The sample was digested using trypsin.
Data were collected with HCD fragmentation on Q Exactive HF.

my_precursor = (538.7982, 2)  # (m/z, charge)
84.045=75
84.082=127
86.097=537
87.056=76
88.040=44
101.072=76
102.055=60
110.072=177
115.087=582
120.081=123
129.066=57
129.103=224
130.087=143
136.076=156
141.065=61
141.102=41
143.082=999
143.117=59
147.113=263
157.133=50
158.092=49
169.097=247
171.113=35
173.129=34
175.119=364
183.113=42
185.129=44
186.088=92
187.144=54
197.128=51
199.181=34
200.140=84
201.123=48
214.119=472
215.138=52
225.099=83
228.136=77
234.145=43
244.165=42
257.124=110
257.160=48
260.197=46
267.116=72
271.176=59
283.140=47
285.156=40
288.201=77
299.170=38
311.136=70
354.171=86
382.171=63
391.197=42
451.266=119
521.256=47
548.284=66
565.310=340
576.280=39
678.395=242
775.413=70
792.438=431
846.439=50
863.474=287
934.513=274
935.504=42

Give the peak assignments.
175.119 = y1, 288.201 = y2, 451.266 = y3, 565.310 = y4, 678.395 = y5, 792.438 = y6, 863.474 = y7, 934.513 = y8, 143.082 = b2, 214.119 = b3, 285.156 = b4, 158.092 = y1-NH3, 271.176 = y2-NH3, 548.284 = y4-NH3, 775.413 = y6-NH3, 382.171 = b5-NH3, 115.087 = a2, 257.160 = a4, 186.088 = internal-AN, 200.140 = internal-NL-CO, 228.136 = internal-NL, 257.124 = internal-AAN, 299.170 = internal-ANL, 391.197 = internal-LNY, 86.097 = immonium L/I, 87.056 = immonium N, 136.076 = immonium Y

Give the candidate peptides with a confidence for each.
  AAAANLNYIR (high)

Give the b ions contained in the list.
b2, b3 and b4.